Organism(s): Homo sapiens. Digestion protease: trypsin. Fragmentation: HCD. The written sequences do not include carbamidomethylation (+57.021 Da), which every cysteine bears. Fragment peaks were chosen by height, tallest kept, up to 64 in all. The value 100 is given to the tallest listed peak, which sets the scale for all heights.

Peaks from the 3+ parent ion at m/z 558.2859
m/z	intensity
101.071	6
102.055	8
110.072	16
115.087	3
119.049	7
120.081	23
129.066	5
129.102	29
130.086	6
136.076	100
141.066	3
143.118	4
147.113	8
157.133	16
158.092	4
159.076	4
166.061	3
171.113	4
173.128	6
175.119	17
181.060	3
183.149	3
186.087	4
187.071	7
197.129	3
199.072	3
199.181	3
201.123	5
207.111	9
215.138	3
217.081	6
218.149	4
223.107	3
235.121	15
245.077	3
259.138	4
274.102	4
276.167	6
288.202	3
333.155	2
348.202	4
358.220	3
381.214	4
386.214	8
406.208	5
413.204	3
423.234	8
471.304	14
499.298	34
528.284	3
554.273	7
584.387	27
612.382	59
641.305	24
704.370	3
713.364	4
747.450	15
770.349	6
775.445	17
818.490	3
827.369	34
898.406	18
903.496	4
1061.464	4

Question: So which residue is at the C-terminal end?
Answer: R, that is, arginine.

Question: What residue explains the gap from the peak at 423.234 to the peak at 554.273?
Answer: The match is methionine (M): gap 131.039, residue mass 131.040.

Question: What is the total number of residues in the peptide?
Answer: It has 15 residues.

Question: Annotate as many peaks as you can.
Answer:
internal AG-CO 101.071
E immonium 102.055
F immonium 120.081
internal AG 129.066
Y immonium 136.076
internal AS-H2O 141.066
b3++ 158.092
internal AS 159.076
y1+ 175.119
internal GE 187.071
internal ES-H2O 199.072
internal ES 217.081
y2-NH3+ 259.138
internal GES 274.102
y2+ 276.167
a4+ 358.220
b4+ 386.214
y3-NH3+ 406.208
y3+ 423.234
a5+ 471.304
b5+ 499.298
y4+ 554.273
a6+ 584.387
b6+ 612.382
y5+ 641.305
a7+ 747.450
y6+ 770.349
b7+ 775.445
y7+ 827.369
y8+ 898.406
b9+ 903.496
y9+ 1061.464

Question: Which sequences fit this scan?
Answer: RASALLYAGESMFTR (0.99)

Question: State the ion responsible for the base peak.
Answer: The ion observed at m/z 136.076 is Y immonium. It represents the immonium ion of tyrosine.

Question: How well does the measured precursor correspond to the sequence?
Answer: The computed m/z is 558.2874; the error is therefore -2.6 ppm.